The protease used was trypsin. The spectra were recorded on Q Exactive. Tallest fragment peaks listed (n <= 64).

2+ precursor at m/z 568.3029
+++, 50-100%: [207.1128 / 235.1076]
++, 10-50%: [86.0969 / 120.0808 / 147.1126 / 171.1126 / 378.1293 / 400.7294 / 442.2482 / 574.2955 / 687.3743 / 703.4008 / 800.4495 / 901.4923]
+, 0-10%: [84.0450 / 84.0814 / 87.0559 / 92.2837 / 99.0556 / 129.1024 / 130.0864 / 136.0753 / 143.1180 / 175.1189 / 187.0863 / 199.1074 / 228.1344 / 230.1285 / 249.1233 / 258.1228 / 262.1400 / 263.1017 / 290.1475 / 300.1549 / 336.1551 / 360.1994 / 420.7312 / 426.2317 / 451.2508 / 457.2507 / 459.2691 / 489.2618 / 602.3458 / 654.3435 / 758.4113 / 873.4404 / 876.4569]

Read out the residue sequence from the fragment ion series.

The neutral mass is 1134.591 Da for the 2+ precursor at m/z 568.3029.

Take water plus a proton (19.018) as the start and read the y series from the C-terminus:
y1 147.1126: +128.0948 = K
y2 262.1400: +115.0274 = D
y4 489.2618: +227.1218 = perhaps A + R, or L/I + N, or Q + V (order unknown)
y5 602.3458: +113.0840 = L/I
y6 703.4008: +101.0550 = T
y7 800.4495: +97.0487 = P
y8 901.4923: +101.0428 = T
MH+ exceeds the last y ion by 234.11, corresponding to perhaps A + Y, or F + S, or H + P (order unknown)

b series read N-terminus first; origin at a proton (1.007):
b2 235.1076: +234.1003 = perhaps A + Y, or F + S, or H + P (order unknown)
b3 336.1551: +101.0475 = T

What the steps support is {234.1003}TPTL{227.1218}DK; they leave the rest open. L = Leu or Ile.

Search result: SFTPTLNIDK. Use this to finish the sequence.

- SF: calculated 234.100, observed 234.1003
- NI: calculated 227.127, observed 227.1218
Its calculated mass is 1134.592 Da, and the precursor gives 1134.591.

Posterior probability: 0.99
Annotation: imm(K-NH3) (84.08); imm(L/I) (86.10); imm(N) (87.06); imm(F) (120.08); y1-H2O (129.10); y1-NH3 (130.09); y1 (147.11); int(TP-CO) (171.11); int(TP) (199.11); a2 (207.11); int(LN) (228.13); b2 (235.11); int(FT) (249.12); y2 (262.14); int(TPT) (300.15); b3 (336.16); y7^2 (400.73); int(PTLN) (426.23); y8-H2O^2 (442.25); y8^2 (451.25); y4 (489.26); y5 (602.35); int(PTLNID) (654.34); y6 (703.40); y7 (800.45); y8 (901.49)